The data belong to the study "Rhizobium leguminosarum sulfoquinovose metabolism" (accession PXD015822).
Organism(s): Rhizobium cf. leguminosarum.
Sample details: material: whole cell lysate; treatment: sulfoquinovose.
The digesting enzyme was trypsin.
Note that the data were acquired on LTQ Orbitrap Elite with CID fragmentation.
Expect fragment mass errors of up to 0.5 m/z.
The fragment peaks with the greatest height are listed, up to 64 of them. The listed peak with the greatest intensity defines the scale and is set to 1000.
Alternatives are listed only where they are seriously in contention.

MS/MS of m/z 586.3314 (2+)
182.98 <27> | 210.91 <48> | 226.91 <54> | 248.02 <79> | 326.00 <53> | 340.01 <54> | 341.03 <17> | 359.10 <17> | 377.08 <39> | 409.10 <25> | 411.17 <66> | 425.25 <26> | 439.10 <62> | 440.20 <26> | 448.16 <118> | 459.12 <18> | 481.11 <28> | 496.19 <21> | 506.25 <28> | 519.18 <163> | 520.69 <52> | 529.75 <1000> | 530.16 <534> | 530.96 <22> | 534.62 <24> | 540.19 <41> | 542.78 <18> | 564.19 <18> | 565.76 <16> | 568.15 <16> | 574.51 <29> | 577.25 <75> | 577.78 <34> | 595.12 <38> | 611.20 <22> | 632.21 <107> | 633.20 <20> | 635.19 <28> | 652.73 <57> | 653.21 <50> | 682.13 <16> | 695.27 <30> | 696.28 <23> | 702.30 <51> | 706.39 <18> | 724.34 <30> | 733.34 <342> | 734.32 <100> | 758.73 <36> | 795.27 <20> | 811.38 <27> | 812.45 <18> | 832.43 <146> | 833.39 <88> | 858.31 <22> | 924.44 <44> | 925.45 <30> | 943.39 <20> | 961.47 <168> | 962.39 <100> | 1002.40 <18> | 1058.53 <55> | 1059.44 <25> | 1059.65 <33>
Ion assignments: [(182.98, "a2"), (210.91, "b2"), (248.02, "y2"), (340.01, "b3"), (377.08, "y3"), (411.17, "a4"), (439.10, "b4"), (448.16, "y4"), (519.18, "y5"), (529.75, "y10(2+)"), (540.19, "b5"), (577.25, "p-H2O(2+)"), (632.21, "y6"), (633.20, "y6 iso1"), (635.19, "b6-H2O"), (653.21, "b6"), (724.34, "b7"), (733.34, "y7"), (734.32, "y7 iso1"), (795.27, "b8"), (832.43, "y8"), (833.39, "y8 iso1"), (924.44, "b9"), (925.45, "b9 iso1"), (943.39, "y9-H2O"), (961.47, "y9"), (962.39, "y9 iso1"), (1058.53, "y10"), (1059.44, "y10 iso1")]
Top hit: LPEVTLAAETK
Probability correct: 99%
Modified residues: none | Monoisotopic mass: 1170.6496 Da | Error: -1.2 ppm | Bonds covered: 9 of 10 | Measured neutral mass: 1170.648 Da | Order taken from the database: T10-K11